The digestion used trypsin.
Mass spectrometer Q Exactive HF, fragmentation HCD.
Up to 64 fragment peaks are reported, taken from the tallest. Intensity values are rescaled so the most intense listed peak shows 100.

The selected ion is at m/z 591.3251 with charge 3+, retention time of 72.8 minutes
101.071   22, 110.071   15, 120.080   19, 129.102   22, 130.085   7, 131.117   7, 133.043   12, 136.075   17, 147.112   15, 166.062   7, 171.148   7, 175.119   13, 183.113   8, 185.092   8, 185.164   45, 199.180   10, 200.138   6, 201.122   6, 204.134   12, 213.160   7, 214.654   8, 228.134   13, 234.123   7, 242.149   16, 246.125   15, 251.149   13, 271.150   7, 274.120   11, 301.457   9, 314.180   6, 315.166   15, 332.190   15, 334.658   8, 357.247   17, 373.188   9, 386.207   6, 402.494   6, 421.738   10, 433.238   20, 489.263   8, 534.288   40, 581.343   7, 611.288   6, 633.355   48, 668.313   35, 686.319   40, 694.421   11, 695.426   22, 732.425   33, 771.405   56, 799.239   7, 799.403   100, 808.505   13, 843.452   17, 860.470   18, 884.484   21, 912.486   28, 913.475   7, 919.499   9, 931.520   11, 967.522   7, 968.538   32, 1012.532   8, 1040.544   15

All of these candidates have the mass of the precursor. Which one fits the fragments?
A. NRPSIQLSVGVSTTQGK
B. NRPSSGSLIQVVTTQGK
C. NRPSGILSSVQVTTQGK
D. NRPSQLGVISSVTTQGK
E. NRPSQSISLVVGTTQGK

It is B, NRPSSGSLIQVVTTQGK.

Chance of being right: 0.99
Fragment assignments: 101.071 imm(Q), 129.102 y1-H2O, 130.085 y1-NH3, 147.112 y1, 183.113 internal-SL-H2O, 185.092 internal-PS, 200.138 internal-QV-CO, 201.122 internal-SL, 204.134 y2, 228.134 internal-QV, 242.149 internal-IQ, 271.150 b2, 314.180 y3-H2O, 315.166 y3-NH3, 332.190 y3, 334.658 b7-H2O²⁺, 421.738 y8-H2O²⁺, 433.238 y4, 534.288 y5, 633.355 y6, 668.313 b7-H2O, 686.319 b7, 732.425 y7, 771.405 a8, 799.403 b8, 843.452 y8-NH3, 860.470 y8, 912.486 b9, 1040.544 b10